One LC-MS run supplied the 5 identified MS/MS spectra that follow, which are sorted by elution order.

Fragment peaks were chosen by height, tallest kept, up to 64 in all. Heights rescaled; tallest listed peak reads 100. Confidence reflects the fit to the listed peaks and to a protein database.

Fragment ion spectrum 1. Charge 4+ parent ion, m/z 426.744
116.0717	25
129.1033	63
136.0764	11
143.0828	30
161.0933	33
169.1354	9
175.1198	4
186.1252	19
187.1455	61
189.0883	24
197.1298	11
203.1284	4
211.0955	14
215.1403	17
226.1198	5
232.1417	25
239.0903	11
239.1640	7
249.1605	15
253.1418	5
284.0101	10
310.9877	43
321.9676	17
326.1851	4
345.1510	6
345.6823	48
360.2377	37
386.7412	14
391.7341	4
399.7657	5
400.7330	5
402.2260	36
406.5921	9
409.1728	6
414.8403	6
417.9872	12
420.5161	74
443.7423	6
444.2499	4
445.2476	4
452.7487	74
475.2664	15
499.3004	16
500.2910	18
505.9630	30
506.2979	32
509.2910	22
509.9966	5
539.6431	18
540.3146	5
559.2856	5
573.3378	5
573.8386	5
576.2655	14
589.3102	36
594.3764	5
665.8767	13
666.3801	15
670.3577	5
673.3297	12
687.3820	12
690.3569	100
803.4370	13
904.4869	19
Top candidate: STGKANKITITNDKGR - 99%
Peak assignments: {"y6": 690.3569, "y8++": 452.7487, "int. IT-CO": 187.1455, "y6++": 345.6823, "y3": 360.2377, "y5": 589.3102, "y7++": 402.2260, "a2": 161.0933, "y14+++ isotope": 506.2979, "y14+++": 505.9630, "y2": 232.1417, "b2": 189.0883, "y9++": 509.2910, "int. GK": 186.1252, "y8": 904.4869, "y9-H2O++": 500.2910, "y15+++": 539.6431, "int. IT": 215.1403, "y12++ isotope": 666.3801, "y4": 475.2664, "y7": 803.4370, "y12++": 665.8767, "b7": 687.3820, "y6-NH3": 673.3297, "int. IT-H2O": 197.1298, "y8-H2O++": 443.7423, "y10++ isotope": 573.8386, "b6": 559.2856, "b8++": 400.7330, "y10++": 573.3378, "b7-NH3": 670.3577, "y1": 175.1198, "b8-H2O++": 391.7341, "y12+++": 444.2499, "b5": 445.2476}

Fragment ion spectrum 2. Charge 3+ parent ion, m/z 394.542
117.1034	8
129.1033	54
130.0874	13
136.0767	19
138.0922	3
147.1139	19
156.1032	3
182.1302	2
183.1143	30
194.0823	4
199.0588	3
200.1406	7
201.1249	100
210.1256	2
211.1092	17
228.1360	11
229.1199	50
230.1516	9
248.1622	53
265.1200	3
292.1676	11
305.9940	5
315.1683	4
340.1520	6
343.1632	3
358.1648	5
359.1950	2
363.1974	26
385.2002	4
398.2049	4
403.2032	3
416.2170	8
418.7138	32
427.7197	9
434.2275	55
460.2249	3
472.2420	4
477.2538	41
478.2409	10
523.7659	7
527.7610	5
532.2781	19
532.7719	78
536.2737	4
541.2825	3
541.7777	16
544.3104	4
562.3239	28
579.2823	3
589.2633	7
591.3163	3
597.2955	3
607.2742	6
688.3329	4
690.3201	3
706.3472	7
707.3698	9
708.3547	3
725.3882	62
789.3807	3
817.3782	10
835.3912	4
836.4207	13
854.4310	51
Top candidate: VQ[+0.9840]VEYKGETK - 98%
Peak assignments: {"a2": 201.1249, "y9-H2O++": 532.7719, "y6": 725.3882, "y4": 434.2275, "y1-H2O": 129.1033, "y2": 248.1622, "y7": 854.4310, "b2": 229.1199, "y8++": 477.2538, "y7-H2O++": 418.7138, "y5": 562.3239, "y6++": 363.1974, "immonium Y": 136.0767, "y1": 147.1139, "b2-H2O": 211.1092, "y9++": 541.7777, "y7-H2O": 836.4207, "y1-NH3": 130.0874, "int. YK": 292.1676, "y2-H2O": 230.1516, "y7++": 427.7197, "y4-H2O": 416.2170, "int. Q[+0.9840]VE-H2O": 340.1520, "int. Q[+0.9840]VE": 358.1648, "int. KGE": 315.1683, "y5-H2O": 544.3104, "y6-NH3": 708.3547, "y3-H2O": 359.1950}

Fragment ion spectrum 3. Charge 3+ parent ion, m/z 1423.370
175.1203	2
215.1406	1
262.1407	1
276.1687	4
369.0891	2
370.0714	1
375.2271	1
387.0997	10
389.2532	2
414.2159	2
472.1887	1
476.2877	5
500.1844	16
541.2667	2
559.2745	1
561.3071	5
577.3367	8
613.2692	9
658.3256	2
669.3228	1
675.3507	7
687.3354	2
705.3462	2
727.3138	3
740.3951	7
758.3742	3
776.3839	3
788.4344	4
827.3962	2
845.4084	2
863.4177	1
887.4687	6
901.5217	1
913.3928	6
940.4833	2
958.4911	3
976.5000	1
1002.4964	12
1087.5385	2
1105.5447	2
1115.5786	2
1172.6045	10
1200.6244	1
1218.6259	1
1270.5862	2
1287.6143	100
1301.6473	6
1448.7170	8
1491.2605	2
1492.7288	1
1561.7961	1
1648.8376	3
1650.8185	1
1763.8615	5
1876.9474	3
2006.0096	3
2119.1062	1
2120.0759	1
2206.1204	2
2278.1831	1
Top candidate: [+43.0058]-LRTAC[+57.0215]ERAKRTLSSSTQASIEIDSLYEGVDFYTSITR - 90%
Peak assignments: {"y11": 1287.6143, "y8": 1002.4964, "y5": 577.3367, "y6": 740.3951, "y7": 887.4687, "y4": 476.2877, "y2": 276.1687, "y1": 175.1203, "y3": 389.2532, "b26++": 1491.2605, "y11-NH3": 1270.5862, "y28-NH3++": 1561.7961, "y14": 1650.8185, "int. TL": 215.1406}

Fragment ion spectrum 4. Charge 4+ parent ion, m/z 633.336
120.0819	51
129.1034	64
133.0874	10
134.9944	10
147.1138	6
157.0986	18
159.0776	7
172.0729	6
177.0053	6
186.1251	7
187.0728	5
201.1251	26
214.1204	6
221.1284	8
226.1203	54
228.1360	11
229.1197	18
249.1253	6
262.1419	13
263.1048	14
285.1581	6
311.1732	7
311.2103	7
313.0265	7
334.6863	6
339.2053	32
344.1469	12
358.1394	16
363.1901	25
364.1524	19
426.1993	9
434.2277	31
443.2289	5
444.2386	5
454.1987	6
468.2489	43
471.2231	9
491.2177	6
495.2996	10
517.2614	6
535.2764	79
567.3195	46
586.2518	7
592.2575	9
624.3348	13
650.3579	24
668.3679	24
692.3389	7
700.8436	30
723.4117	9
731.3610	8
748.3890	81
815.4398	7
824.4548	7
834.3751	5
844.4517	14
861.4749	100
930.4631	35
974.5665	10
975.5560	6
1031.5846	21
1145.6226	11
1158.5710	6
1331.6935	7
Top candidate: GVPQIEVTFDIDANGILNVTATDK - 99%
Peak assignments: {"y8": 861.4749, "y7": 748.3890, "y5": 535.2764, "a2": 129.1034, "int. PQ": 226.1203, "immonium F": 120.0819, "int. PQIEV": 567.3195, "int. PQIE": 468.2489, "int. PQI": 339.2053, "y4": 434.2277, "int. VT": 201.1251, "y3": 363.1901, "int. PQIEVT": 668.3679, "y10": 1031.5846, "int. TFD": 364.1524, "b2": 157.0986, "int. EV": 229.1197, "int. DANG": 358.1394, "y8-NH3": 844.4517, "int. FD": 263.1048, "y2": 262.1419, "b6": 624.3348, "int. DID": 344.1469, "int. LN": 228.1360, "y11": 1145.6226, "y9": 974.5665, "b5": 495.2996, "b7": 723.4117, "int. TF-CO": 221.1284, "y7-NH3": 731.3610, "b8": 824.4548, "y13": 1331.6935, "int. DA-CO": 159.0776, "int. NV-CO": 186.1251, "int. NV": 214.1204, "int. FDID": 491.2177, "int. NG": 172.0729, "y1": 147.1138, "int. TF": 249.1253, "int. NGI": 285.1581, "y5-H2O": 517.2614, "int. DA": 187.0728}

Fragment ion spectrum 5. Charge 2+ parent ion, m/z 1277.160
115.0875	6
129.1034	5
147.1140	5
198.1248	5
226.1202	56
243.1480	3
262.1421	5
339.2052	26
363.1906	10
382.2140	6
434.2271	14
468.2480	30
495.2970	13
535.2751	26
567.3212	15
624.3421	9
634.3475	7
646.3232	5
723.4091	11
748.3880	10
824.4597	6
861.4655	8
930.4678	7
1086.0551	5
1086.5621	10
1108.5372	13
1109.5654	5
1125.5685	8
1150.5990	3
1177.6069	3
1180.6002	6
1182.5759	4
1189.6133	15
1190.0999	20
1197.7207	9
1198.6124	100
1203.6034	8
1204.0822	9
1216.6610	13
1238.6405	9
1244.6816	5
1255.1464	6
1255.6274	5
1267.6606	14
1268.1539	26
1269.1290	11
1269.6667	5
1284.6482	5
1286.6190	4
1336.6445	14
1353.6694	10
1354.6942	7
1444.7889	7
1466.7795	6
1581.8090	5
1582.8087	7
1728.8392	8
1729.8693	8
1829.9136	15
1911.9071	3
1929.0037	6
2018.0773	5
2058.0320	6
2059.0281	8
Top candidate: GVPQIEVTFDIDANGIVHVSAKDK at M+1 - 90%
Peak assignments: {"y22++": 1198.6124, "int. PQ": 226.1202, "int. PQIE": 468.2480, "prec-NH3++": 1268.1539, "int. PQI": 339.2052, "y22-NH3++": 1190.0999, "y22-H2O++": 1189.6133, "y17": 1829.9136, "prec-H2O++": 1267.6606, "b5": 495.2970, "b7": 723.4091, "b10": 1086.5621, "b6": 624.3421, "y19 isotope": 2059.0281, "b23++": 1203.6034, "y15 isotope": 1582.8087, "y14": 1466.7795, "y19": 2058.0320, "y18": 1929.0037, "b8": 824.4597, "b4": 382.2140, "y15": 1581.8090, "y2": 262.1421, "y20++": 1086.0551, "y1": 147.1140, "a2": 129.1034, "int. PQ-CO": 198.1248, "y11-NH3": 1150.5990}

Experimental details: The specimen is from Homo sapiens. Proteins were proteolysed with trypsin. The fragmentation method was HCD.